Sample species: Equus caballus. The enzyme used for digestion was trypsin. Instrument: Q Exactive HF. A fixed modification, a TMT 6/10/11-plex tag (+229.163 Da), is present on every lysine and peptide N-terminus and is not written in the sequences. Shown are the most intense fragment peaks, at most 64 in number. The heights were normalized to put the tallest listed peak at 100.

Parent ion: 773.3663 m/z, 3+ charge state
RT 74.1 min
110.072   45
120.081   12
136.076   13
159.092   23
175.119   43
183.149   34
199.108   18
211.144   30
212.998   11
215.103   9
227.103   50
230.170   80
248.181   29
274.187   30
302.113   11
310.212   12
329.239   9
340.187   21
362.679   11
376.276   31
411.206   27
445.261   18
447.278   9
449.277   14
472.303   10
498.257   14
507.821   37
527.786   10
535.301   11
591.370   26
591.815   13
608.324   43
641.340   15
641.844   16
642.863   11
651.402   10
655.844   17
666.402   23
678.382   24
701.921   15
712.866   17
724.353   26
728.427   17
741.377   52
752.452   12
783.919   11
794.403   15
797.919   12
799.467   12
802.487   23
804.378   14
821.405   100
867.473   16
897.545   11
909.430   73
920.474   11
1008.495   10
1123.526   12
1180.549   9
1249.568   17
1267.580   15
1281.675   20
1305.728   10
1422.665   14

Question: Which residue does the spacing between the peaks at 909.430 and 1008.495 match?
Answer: Peak-to-peak difference 99.065; matches valine (V), residue mass 99.068.

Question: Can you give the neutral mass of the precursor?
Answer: Mass (neutral) 2317.077 Da, computed as (m/z − 1.00728) × 3.

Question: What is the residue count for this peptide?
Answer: Its length is 17 residues.

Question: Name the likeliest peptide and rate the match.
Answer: NTYWDVDGSMVPPEWHR, 99%

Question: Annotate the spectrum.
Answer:
y_1	175.12
y_3	498.26
y_5	724.35
y_5^2	362.68
y_6	821.41
y_6^2	411.21
y_7	920.47
b_2	445.26
b_3	608.32
b_4	794.40
b_5	909.43
b_6	1008.50
b_7	1123.53
b_8	1180.55
b_9	1267.58
y_6-17	804.38
b_9-18	1249.57
imm H	110.07
imm Y	136.08
imm W	159.09
intact tag	230.17

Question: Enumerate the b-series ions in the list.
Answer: b2, b3, b4, b5, b6, b7, b8 and b9.

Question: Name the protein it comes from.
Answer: NADH dehydrogenase [ubiquinone] 1 alpha subcomplex subunit 12 (NDUFA12, F6UTA5), residues 72 to 88.

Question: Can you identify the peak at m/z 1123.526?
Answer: The identity of the m/z 1123.526 peak is b_7: the first 7 residues (NTYWDVD), charge 1+.